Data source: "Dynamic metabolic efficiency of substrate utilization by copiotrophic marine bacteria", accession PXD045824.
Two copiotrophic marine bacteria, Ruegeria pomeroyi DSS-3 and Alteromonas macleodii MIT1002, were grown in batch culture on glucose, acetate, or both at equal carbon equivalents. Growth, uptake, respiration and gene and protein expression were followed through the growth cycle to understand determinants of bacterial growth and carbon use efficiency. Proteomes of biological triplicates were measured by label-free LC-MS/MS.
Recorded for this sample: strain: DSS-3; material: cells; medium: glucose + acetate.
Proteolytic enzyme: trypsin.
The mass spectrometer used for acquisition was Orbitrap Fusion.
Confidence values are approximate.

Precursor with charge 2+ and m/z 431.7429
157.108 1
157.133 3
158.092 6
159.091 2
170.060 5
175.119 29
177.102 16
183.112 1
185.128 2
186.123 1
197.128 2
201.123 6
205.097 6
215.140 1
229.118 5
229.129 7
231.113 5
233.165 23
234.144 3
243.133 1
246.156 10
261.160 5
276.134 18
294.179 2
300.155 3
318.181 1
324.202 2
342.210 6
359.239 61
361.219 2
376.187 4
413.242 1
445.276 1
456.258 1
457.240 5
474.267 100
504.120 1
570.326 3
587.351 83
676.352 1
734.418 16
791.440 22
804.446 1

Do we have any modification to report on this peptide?
No, there is none to report.

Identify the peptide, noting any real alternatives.
AGFLDLAR
ID confidence: 0.99

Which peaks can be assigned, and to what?
157.108 = y1-18, 157.133 = LA-28 internal, 158.092 = y1-17, 175.119 = y1, 177.102 = GF-28 internal, 185.128 = LA internal, 201.123 = LD-28 internal, 205.097 = GF internal, 229.118 = LD internal, 229.129 = y2-17, 233.165 = FL-28 internal, 246.156 = y2, 261.160 = FL internal, 276.134 = b3, 294.179 = y5^2+, 300.155 = DLA internal, 318.181 = GFL internal, 342.210 = y3-17, 359.239 = y3, 376.187 = FLD internal, 413.242 = LDLA internal, 456.258 = y4-18, 457.240 = y4-17, 474.267 = y4, 570.326 = y5-17, 587.351 = y5, 734.418 = y6, 791.440 = y7

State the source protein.
Thymidylate kinase (tmk, Q5LPV9, Ruegeria pomeroyi), residues 170 to 177.

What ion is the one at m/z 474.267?
The signal at m/z 474.267 is annotated y4: the last 4 residues (DLAR), charge 1+.

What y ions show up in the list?
y1, y2, y3, y4, y5, y6 and y7.

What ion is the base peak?
The peak at m/z 474.267 is assigned to y4, which represents the last 4 residues (DLAR), charge 1+.